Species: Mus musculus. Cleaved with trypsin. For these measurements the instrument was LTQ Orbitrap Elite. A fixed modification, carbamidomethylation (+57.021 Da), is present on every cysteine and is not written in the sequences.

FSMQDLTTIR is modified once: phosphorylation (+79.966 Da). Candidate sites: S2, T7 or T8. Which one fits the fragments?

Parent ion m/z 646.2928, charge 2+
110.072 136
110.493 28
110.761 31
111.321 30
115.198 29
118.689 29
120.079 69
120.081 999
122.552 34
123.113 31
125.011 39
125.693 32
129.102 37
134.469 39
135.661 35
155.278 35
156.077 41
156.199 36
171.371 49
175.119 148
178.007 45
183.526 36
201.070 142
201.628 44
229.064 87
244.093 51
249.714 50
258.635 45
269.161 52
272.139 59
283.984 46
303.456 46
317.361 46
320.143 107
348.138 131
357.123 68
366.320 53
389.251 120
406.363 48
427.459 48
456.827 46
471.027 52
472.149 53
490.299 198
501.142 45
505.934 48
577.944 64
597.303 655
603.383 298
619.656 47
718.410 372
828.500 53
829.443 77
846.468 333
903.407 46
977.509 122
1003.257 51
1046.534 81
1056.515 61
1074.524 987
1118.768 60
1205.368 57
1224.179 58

S2 carries the modification: FS(ph)MQDLTTIR. A modification at S2 accounts for y5 at 603.383, y6 at 718.410 and y7 at 846.468, whereas one at T7 does not. y5 at 603.383, y6 at 718.410 and y7 at 846.468: consistent with S2, not with T8.

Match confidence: very strong
Marked peaks:
- imm(F), 120.081
- y1, 175.119
- int. QD, 244.093
- b3-H3PO4, 348.138
- y3, 389.251
- y4, 490.299
- precursor-H3PO4++, 597.303
- y5, 603.383
- y6, 718.410
- y7-NH3, 829.443
- y7, 846.468
- y8, 977.509
- y9-H3PO4, 1046.534